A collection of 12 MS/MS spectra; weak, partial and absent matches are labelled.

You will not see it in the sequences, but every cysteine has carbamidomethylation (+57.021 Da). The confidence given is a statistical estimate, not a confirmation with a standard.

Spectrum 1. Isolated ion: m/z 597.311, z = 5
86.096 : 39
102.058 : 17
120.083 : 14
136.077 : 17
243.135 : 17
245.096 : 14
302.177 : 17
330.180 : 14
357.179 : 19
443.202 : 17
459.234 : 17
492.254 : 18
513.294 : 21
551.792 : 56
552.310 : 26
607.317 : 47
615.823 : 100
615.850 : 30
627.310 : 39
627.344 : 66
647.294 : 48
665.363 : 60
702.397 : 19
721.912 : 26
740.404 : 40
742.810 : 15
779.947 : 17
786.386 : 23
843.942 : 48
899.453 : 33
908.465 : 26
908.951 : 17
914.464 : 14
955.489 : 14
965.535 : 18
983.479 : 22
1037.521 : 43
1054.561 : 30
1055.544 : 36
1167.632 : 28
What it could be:
* NRLENLNEAIEEDIVQSVLRPTNCR, 0.90
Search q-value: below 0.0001
Organism: Homo sapiens
Observed mass: 2981.519 Da
Explained peaks:
ion	m/z
imm L/I	86.096
b2^2	136.077
internal-LE	243.135
internal-LEN	357.179
b8^2	492.254
y9^2	551.792
y10-17^2	607.317
y10^2	615.823
b5	627.310
y5	647.294
y11^2	665.363
y12^2	721.912
b6	740.404
y14^2	843.942
y7-17	899.453
y15^2	908.465
b8	983.479
b9-17	1037.521
b10	1167.632

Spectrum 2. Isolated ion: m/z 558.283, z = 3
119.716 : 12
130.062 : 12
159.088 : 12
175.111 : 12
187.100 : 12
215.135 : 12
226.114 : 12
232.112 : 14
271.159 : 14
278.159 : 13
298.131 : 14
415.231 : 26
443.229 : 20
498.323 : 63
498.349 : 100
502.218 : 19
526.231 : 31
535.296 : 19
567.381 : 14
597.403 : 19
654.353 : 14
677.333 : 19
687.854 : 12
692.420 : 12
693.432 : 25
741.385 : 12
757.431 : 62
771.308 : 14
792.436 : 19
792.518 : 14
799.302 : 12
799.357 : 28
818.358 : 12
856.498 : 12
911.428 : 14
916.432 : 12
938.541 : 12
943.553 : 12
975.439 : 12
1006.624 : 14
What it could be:
* ELWDWSVCVPLLR, 0.90
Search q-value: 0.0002
Organism: Homo sapiens
Observed mass: 1671.827 Da
Explained peaks:
ion	m/z
a2	215.135
y4	498.349
b4-18	526.231
y5	597.403
y6	757.431
b6-18	799.357
y7	856.498
b7	916.432
y8	943.553

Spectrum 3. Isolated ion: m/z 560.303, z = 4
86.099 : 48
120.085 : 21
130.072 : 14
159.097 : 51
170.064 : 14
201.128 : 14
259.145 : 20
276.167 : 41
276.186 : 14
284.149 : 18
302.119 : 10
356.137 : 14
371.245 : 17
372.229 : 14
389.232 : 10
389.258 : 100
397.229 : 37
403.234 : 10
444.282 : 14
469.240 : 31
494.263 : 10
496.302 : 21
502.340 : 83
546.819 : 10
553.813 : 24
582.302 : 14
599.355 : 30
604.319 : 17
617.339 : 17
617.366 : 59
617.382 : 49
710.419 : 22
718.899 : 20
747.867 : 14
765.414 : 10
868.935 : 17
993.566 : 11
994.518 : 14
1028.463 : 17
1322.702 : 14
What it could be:
* IPEELKPWLVDDWDLITR, 0.90
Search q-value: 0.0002
Organism: Homo sapiens
Observed mass: 2237.183 Da
Explained peaks:
ion	m/z
imm L/I	86.099
y2-17^2	130.072
y2-17	259.145
y2	276.167
y3-18	371.245
y3-17	372.229
y3	389.258
b4	469.240
y4	502.340
b9^2	553.813
y5-18	599.355
y5	617.366
b6	710.419
b14^2	868.935
b8	993.566

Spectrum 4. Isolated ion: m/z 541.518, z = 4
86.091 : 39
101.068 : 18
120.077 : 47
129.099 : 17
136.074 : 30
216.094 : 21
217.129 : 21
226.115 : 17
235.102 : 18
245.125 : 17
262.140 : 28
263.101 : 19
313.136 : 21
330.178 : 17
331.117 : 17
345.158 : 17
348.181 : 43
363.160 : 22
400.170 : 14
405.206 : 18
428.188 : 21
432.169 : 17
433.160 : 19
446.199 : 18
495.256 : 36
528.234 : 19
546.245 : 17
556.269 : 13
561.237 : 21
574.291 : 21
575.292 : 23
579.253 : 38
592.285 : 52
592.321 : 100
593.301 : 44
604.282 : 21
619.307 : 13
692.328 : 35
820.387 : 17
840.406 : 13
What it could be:
* TSQDFLFSQLQYLPFSNK, 0.60
Observed mass: 2162.043 Da
Explained peaks:
ion	m/z
imm Y	136.074
y3-18	330.178
b4	432.169
y4	495.256
b5-18	561.237
y5-18	574.291
y5-17	575.292
y5	592.321
b6	692.328

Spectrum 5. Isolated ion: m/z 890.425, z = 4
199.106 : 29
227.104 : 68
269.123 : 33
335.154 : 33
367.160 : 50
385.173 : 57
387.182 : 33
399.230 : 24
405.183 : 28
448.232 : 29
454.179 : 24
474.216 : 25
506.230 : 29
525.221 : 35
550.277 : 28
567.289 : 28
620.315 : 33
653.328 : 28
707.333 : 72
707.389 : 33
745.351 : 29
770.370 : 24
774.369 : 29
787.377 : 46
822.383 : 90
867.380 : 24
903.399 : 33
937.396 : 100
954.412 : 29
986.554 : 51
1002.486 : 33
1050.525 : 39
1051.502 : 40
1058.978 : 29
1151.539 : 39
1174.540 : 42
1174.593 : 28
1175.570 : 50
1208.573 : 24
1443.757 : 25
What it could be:
* LASPSGSTSSGLEVVAPEGTSAPGGGPGTLDDSATICR, 0.90
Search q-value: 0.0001
Organism: Homo sapiens
Observed mass: 3557.671 Da
Explained peaks:
ion	m/z
internal-PGGG	269.123
y2	335.154
internal-PEGT	385.173
y3	448.232
y5	620.315
b9-18	770.370
y16^2	787.377
y7	822.383
y8	937.396
y10	1151.539
b13	1174.540
y11	1208.573
b16	1443.757

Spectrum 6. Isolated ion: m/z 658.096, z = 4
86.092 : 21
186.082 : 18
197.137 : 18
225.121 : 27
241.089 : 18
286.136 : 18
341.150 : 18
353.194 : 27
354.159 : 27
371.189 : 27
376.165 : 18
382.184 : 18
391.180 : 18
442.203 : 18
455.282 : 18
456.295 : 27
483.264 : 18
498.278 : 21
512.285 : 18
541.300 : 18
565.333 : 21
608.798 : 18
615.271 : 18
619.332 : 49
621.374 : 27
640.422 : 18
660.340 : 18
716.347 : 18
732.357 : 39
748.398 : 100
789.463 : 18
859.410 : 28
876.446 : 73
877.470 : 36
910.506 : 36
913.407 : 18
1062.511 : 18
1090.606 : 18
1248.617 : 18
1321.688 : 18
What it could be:
* QLEVLAQQIATLCATLQEYPAIR, 0.90
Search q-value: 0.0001
Organism: Homo sapiens
Observed mass: 2628.355 Da
Explained peaks:
ion	m/z
b2-17	225.121
b3-17	354.159
b3	371.189
y4	456.295
b5-18	565.333
y6	748.398
y7	876.446
b8	910.506
y9	1090.606

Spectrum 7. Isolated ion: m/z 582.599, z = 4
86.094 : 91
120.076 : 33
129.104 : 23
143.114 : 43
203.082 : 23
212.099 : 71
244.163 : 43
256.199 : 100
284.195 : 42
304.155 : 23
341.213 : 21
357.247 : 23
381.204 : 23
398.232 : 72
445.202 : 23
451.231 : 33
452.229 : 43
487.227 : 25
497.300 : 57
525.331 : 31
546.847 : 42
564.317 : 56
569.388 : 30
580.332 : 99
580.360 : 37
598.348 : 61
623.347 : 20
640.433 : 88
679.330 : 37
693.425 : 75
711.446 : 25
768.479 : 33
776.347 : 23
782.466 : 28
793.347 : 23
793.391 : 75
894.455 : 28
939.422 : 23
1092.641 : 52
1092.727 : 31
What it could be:
* SHEDKVLLSLLTIPTLLLPPK, 0.60
Observed mass: 2326.367 Da
Explained peaks:
ion	m/z
imm L/I	86.094
y1-18	129.104
y2	244.163
y5^2	284.195
y3	341.213
y10^2	546.847

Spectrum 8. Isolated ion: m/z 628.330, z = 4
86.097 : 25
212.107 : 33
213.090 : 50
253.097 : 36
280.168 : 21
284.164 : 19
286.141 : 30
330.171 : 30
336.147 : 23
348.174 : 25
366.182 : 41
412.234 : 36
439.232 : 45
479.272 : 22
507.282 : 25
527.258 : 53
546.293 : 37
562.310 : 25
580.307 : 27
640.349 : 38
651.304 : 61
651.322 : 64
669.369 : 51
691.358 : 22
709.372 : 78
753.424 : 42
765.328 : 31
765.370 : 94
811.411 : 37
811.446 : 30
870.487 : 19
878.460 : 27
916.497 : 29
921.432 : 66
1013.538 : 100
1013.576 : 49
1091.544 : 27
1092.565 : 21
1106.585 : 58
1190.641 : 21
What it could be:
* HDLLTEPDLGVTIDLINPDTYR, 0.90
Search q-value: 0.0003
Organism: Homo sapiens
Observed mass: 2509.291 Da
Explained peaks:
ion	m/z
imm L/I	86.097
b2	253.097
internal-DLG	286.141
b3	366.182
y3	439.232
b5	580.307
y5	651.304
b8	921.432
b10	1091.544

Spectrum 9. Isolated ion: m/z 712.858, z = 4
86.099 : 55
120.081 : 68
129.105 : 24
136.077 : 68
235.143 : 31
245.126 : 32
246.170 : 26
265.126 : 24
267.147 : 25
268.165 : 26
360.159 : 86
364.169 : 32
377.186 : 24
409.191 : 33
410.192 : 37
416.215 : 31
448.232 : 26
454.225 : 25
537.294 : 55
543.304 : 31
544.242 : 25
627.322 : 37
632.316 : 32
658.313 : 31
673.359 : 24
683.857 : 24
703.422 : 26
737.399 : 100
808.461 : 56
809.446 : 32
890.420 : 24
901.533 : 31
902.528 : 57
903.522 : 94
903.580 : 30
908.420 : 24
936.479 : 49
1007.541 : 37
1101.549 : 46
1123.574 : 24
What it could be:
* YVNLGLCSLVYEAPFDAQASLYQAR, 0.60
Observed mass: 2847.403 Da
Explained peaks:
ion	m/z
imm L/I	86.099
imm F	120.081
imm Y	136.077
a2	235.143
b2-18	245.126
b3-17	360.159
b3	377.186
y6	737.399
b8-17	890.420
y8	936.479
y9	1007.541

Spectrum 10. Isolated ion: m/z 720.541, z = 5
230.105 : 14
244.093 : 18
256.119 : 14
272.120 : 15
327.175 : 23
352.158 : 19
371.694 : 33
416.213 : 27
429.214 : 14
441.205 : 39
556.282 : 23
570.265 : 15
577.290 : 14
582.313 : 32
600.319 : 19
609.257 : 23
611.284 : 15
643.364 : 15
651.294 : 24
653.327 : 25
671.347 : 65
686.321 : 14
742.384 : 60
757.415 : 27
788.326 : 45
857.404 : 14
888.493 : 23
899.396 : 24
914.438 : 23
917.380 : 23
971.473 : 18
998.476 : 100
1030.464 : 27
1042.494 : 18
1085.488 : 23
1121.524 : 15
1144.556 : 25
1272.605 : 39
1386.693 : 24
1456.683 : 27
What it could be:
* RSTAPSAAASASASAAASSPAGGGAEALELLEHCGVCR, 0.90
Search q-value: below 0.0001
Organism: Homo sapiens
Observed mass: 3597.669 Da
Explained peaks:
ion	m/z
b3-18	327.175
b8^2	371.694
b13-18^2	556.282
b6	600.319
b7-18	653.327
b7	671.347
b8	742.384
y6	788.326
y15^2	857.404
y17^2	914.438
y7	917.380
b11	971.473
y19^2	998.476
y8	1030.464
y21^2	1085.488
y10	1272.605
y12	1456.683

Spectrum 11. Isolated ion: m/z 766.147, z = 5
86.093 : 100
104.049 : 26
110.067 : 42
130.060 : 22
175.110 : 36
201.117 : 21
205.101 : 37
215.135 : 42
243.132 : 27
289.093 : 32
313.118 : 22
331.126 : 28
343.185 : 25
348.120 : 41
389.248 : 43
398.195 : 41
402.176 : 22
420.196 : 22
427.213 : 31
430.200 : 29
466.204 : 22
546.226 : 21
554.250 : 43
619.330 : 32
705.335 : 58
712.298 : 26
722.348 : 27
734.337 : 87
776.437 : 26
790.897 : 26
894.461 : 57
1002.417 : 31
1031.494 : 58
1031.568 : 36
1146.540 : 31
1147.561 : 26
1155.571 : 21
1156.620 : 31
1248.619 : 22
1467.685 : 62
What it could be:
* EGSGIGAIDSNLDWSHNFTNMLGYTDHQFTELTR, 0.60
Observed mass: 3825.699 Da
Explained peaks:
ion	m/z
imm L/I	86.093
b4-18	313.118
b4	331.126
y3	389.248
b7-18	554.250
y5	619.330
y12^2	734.337
y13^2	790.897
y7	894.461
y9	1146.540
y12	1467.685

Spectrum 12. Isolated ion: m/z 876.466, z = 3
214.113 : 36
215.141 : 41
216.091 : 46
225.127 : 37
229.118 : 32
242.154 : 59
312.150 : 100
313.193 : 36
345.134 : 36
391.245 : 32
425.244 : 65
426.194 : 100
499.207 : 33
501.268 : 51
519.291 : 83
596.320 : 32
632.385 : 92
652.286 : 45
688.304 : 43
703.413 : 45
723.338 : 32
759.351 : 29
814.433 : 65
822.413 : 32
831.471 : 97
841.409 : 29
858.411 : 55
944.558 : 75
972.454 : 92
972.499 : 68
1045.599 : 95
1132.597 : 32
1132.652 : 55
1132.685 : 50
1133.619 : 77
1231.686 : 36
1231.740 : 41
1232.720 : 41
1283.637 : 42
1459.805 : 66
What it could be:
* EISQETAVNPVDIVSTLQALQMLK, 0.99
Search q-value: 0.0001
Organism: Homo sapiens
Observed mass: 2626.376 Da
Explained peaks:
ion	m/z
a2	215.141
b2-18	225.127
internal-DI	229.118
b3-18	312.150
y3	391.245
internal-NPVD	426.194
y4	519.291
y5	632.385
b6	688.304
y6	703.413
b7	759.351
y7-17	814.433
y7	831.471
b8-17	841.409
b8	858.411
y8	944.558
b9	972.454
y9	1045.599
y10	1132.652
y11	1231.686
y13	1459.805

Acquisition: In terms of species, the sample is from Homo sapiens. Cleaved with trypsin. The instrument used was TripleTOF 5600.